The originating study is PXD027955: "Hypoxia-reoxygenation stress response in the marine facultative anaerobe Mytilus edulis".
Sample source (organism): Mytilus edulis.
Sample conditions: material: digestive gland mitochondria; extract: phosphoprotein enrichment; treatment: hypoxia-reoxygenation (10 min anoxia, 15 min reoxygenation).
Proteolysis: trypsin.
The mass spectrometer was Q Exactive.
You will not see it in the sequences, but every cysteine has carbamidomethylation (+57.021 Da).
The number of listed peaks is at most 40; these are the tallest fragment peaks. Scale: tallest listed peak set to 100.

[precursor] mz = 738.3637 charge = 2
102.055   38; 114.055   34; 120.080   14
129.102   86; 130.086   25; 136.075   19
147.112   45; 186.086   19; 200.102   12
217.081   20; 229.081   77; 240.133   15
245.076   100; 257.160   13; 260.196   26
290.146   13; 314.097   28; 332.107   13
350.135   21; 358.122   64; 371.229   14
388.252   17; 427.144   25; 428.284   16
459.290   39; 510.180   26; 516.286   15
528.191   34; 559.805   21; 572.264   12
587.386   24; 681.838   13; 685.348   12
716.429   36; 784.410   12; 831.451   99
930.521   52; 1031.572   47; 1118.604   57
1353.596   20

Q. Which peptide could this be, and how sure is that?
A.
1. [Acetyl]-ADESTVDEKAQLK (very high)

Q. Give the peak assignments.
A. y1 (147.11) | y2 (260.20) | y3 (388.25) | y4 (459.29) | y5 (587.39) | y6 (716.43) | y7 (831.45) | y8 (930.52) | y9 (1031.57) | y9(2+) (516.29) | y10 (1118.60) | y10(2+) (559.81) | y12(2+) (681.84) | b1 (114.06) | b2 (229.08) | b3 (358.12) | y1-H2O (129.10) | y1-NH3 (130.09) | y3-NH3 (371.23) | b4-H2O (427.14) | b5-H2O (528.19) | AQ internal (200.10) | ES internal (217.08) | DE internal (245.08) | DES-H2O internal (314.10) | DES internal (332.11) | immonium E (102.06)

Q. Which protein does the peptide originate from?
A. SLC3A1 (MEDL_48134, A0A8S3TWK2), residues 2 to 14 (shared; other genes: 1).

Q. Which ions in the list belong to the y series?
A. y1, y2, y3, y4, y5, y6, y7, y8, y9, y10 and y12.